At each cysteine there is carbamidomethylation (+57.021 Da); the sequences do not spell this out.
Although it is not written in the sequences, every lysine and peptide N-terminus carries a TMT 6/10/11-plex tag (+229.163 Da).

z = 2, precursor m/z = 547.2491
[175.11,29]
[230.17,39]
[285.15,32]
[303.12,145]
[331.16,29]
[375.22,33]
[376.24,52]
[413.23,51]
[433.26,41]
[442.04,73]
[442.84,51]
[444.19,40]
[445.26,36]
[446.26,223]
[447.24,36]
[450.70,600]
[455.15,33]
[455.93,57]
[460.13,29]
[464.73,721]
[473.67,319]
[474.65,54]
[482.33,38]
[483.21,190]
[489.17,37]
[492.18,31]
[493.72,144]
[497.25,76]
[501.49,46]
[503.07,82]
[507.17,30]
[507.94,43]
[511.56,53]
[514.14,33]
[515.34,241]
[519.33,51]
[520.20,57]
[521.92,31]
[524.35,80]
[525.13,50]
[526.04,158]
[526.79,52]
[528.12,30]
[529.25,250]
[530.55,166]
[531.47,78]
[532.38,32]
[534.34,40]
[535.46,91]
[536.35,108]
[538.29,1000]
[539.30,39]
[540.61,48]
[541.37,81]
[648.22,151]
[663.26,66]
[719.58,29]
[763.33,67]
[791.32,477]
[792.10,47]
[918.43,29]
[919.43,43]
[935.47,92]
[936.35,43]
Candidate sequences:
- TDGCQHF, high, 99%
Precursor error: -2.3 ppm | Matched intensity: 42% | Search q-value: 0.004 | Peptide ends: one end was not made by the enzyme | Order not fixed by the main ion series: none
Interpreted peaks: y2 303.12, y5 648.22, b1 331.16, b2 446.26, b3 503.07, b4 663.26, b5 791.32, b6++ 464.73, y2-H2O 285.15, y3-H2O 413.23, p-H2O++ 538.29, b2 isotope 447.24

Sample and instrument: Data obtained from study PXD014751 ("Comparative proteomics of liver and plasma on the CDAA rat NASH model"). Derived from Rattus norvegicus. Sample details: strain: Han Wistar (RjHan:WI); time: 12 weeks on diet; diet: CDAA and CSAA animals mixed in one TMT plex. The enzyme used for digestion was trypsin. Data were collected with CID fragmentation on Orbitrap Fusion Lumos. Low-resolution MS/MS; allow 0.5 m/z on fragment masses.